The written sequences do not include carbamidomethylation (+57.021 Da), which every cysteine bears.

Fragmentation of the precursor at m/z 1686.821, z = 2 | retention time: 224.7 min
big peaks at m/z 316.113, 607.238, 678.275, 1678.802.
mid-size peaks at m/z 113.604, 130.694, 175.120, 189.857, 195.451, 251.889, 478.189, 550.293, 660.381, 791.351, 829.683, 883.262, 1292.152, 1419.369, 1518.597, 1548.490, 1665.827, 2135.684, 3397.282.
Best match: (carb)-TAFDEAIAELDTLNEESYKDSTLIMQLLR (0.40)
Fragment matches:
b5	607.238
b6	678.275
internal-DEA	316.113
y5	660.381
y1	175.120
b4	478.189
b7	791.351

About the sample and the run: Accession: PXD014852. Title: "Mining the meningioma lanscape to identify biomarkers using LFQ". Organism of origin: Homo sapiens. Sample conditions: material: brain tumor tissue; clinical group: meningioma. The sample was digested using trypsin. Measured on Q Exactive (HCD).